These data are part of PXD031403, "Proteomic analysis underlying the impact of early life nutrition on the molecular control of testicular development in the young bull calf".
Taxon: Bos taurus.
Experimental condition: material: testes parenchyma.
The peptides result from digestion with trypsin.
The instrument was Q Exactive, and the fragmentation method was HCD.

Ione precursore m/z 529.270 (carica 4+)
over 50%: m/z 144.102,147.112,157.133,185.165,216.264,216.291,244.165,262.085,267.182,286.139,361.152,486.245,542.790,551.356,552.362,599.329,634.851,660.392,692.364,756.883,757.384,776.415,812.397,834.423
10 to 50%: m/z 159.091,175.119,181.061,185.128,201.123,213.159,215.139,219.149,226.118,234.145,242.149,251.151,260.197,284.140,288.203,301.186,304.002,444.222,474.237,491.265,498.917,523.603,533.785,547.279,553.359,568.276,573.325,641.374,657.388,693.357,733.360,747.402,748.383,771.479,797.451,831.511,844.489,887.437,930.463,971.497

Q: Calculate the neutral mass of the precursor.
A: 2113.051 Da, i.e. (m/z − 1.00728) × 4.

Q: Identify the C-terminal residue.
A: The residue is lysine (K).

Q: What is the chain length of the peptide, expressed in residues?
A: Residue count: 18.

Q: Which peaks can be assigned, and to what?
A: 147.112 = y1 | 747.402 = y6 | 834.423 = y7 | 971.497 = y8 | 486.245 = y8 2+ | 542.790 = y9 2+ | 599.329 = y10 2+ | 634.851 = y11 2+ | 692.364 = y12 2+ | 756.883 = y13 2+ | 262.085 = b2 | 361.152 = b3 | 474.237 = b4 | 533.785 = y9-H2O 2+ | 812.397 = y14-NH3 2+ | 757.384 = y13 2+ isotope

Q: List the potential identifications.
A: {"NM[+15.9949]VLQEDAILHSEDSLRK": "high, 99%"}

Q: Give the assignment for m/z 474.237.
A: Peak at m/z 474.237, assigned b4: the first 4 residues (NMVL), charge 1+.